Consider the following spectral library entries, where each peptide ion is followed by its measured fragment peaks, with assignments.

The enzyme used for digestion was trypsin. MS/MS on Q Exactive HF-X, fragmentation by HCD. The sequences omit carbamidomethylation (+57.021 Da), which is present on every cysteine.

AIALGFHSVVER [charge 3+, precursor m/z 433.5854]
104.055 3
110.073 5 imm H
120.083 8 imm F
124.114 2
129.105 2
130.088 1
131.120 7
147.115 2
157.136 23 a2
166.064 5
169.136 48
175.122 8 y1
185.131 7 b2
187.147 3
197.132 1
207.128 2
208.100 2
217.140 46
225.127 2
228.108 2
233.168 3
235.123 16
242.153 5
245.135 8
256.170 1 b3
260.200 1
262.672 33
267.665 2
288.207 4
302.194 3
311.169 2
311.200 100
334.191 2
342.155 1
354.698 2 y6-H2O++
361.229 1
363.703 6 y6++
376.721 5
387.277 20
403.238 1 y3
437.239 1 y7++
447.275 1
456.743 1 y8-H2O++
465.750 4 y8++
502.304 1 y4
510.343 1
522.293 4 y9++
524.337 15
528.286 2
548.810 1 y10-H2O++
552.245 1
557.812 7 y10++
589.339 7 y5
603.356 2
604.360 7
621.392 79
651.389 2
683.292 1
726.399 4 y6
752.436 2
811.444 4
930.492 4 y8
958.510 3
Reliability: almost certain

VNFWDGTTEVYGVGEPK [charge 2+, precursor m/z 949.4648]
105.505 55
105.514 12
105.616 7
120.083 14 imm F
129.104 9 y1-H2O
147.115 13 y1
159.094 12 imm W
175.089 7
197.095 8 b2-NH3
200.142 13
214.122 78 b2
228.138 42
244.169 34 y2
276.159 11
298.216 12
299.176 83
306.164 10
334.159 9
361.192 38 b3
396.236 8
412.261 86
413.264 100
423.230 50
424.233 67
430.236 27 y4
449.189 9 internal FWD
497.355 7
498.355 12
502.251 11
508.321 9
509.324 16
525.348 30
526.350 60
536.316 28
537.318 56
543.308 8
560.333 11
561.338 12
586.327 18 y6
628.402 7
629.403 10
646.430 10
649.405 10
650.406 26
651.407 39
656.395 16
657.397 20
673.431 18
674.423 31
690.383 10
720.437 7
721.442 21
722.444 52
749.392 19 y7
786.442 15
803.471 27
848.462 11 y8
931.569 13
932.550 51
977.508 9 y9
1078.555 16 y10
1236.625 25 y12
1351.654 29 y13
1537.736 12 y14
Reliability: almost certain

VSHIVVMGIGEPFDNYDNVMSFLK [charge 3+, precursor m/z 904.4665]
102.057 15 imm E
120.083 20 imm F
129.104 16 y1-H2O
130.088 10 y1-NH3
136.078 14 imm Y
147.115 31 y1
187.074 16 internal GE
215.142 22
217.137 27 internal PF-CO
221.131 12
227.178 12
243.137 63
245.131 12 internal PF
260.200 10 y2
284.091 11
294.185 22
300.953 18
306.152 11
324.170 22 b3
328.227 11
356.223 68
360.160 28 internal PFD
398.136 10
407.270 10 y3
437.258 28 b4
439.263 23
457.272 21
474.203 12 internal PFDN
494.304 22 y4
536.327 45 b5
570.355 11
619.807 15
625.345 22 y5
635.396 50 b6
670.330 10
724.405 13 y6
766.439 24 b7
776.388 10
786.868 11 y13-NH3++
795.377 75 y13++
823.463 56 b8
838.464 16 y7
918.421 13
936.553 42 b9
953.487 33 y8
974.469 12
974.973 20
993.584 16 b10
1024.527 14
1025.007 10
1075.031 14
1116.558 17 y9
1122.607 33 b11
1168.548 12
1221.685 10
1230.602 18 y10
1238.606 100
1270.643 11
1315.606 10
1339.664 31
1340.648 17
1345.635 21 y11
1492.683 10 y12
1589.763 25 y13
Reliability: highly likely